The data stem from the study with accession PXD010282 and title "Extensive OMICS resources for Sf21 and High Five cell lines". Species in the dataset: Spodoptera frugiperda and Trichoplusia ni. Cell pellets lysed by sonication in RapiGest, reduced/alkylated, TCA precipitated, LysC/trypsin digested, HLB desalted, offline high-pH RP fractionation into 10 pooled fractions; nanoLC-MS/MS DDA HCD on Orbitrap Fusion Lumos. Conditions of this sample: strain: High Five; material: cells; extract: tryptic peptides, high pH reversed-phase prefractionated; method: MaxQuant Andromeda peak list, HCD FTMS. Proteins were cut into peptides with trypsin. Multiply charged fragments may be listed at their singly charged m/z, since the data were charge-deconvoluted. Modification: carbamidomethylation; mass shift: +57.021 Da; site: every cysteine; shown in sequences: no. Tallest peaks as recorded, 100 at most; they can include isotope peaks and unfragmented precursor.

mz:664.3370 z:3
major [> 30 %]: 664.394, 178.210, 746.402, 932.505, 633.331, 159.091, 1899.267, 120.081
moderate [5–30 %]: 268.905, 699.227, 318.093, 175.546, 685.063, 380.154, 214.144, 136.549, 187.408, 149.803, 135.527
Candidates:
  SDDVIELWTSVISDNVAK [60%]
Observed mass: 1989.989 Da
Annotation: immonium W at 159.091 | b3+ at 318.093 | y6+ at 633.331 | y7+ at 746.402 | y9+ at 932.505